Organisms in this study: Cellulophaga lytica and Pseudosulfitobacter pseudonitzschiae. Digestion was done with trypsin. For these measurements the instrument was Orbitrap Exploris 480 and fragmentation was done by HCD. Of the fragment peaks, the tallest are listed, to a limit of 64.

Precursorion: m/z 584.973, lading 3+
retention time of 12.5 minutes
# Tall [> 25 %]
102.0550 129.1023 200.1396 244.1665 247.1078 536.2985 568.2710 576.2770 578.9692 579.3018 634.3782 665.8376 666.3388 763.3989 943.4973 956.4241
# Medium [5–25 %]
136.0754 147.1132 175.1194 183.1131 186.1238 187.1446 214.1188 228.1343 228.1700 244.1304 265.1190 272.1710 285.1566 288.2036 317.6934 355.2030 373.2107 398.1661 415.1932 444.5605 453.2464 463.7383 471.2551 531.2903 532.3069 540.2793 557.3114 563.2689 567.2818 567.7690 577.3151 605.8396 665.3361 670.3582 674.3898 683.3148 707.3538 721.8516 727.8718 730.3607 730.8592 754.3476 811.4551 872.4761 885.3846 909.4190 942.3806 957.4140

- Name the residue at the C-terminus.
  Residue: arginine (R).

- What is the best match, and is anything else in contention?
  QVADEFTAKEPHKPR
Estimated confidence: 0.99
Competing matches: -

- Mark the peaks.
  175.1194 -> y1 | 272.1710 -> y2 | 634.3782 -> y5 | 317.6934 -> y5^2 | 532.3069 -> y9^2 | 605.8396 -> y10^2 | 670.3582 -> y11^2 | 727.8718 -> y12^2 | 763.3989 -> y13^2 | 228.1343 -> b2 | 373.2107 -> y6-H2O^2 | 200.1396 -> a2 | 578.9692 -> p-H2O^3 | 579.3018 -> p-NH3^3 | 102.0550 -> imm. E

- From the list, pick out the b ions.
  b2.

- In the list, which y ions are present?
  y1, y2, y5, y9, y10, y11, y12 and y13.

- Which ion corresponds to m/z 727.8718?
  The ion y12^2 accounts for m/z 727.8718: the last 12 residues (DEFTAKEPHKPR), charge 2+.

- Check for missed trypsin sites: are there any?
  1 missed: after K9.